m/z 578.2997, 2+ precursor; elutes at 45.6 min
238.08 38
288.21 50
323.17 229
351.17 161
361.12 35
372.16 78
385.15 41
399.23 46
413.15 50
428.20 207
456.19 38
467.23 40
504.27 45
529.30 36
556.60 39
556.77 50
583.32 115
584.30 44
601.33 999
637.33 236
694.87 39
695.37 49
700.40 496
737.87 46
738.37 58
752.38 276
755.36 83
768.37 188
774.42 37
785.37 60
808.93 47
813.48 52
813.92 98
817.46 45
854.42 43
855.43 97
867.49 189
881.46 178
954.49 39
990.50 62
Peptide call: AD(-18.01)C(+71.04)LVPSEIR [high, 85%]
Modified residues: dehydration on D2 and propionamide on C3 | Formula: C49H82N14O16S | Calculated monoisotopic mass: 1154.5754 Da | Bonds covered: 5 of 9 | Protein match: Septin-5 (SEPTIN5, Q99719) | Location: 191-200 | Organism: Homo sapiens | Measured neutral mass: 1154.585 Da | Order not fixed by the main ion series: A1-C3, S7-E8, I9-R10
Fragment matches: 288.21 y_2; 385.15 internal D(-18.01)C(+71.04)L; 399.23 y_3-H2O; 428.20 a_4; 456.19 b_4; 504.27 y_4; 583.32 y_5-H2O; 584.30 y_5-NH3; 601.33 y_5; 700.40 y_6; 813.48 y_7

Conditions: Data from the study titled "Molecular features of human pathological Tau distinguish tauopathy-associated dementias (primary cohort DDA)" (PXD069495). organism=Homo sapiens. The sample: material: cerebral cortex; clinical group: chronic traumatic encephalopathy; extract: sarkosyl-insoluble fraction. Peptides were produced with trypsin as the protease. Data were collected on timsTOF Pro.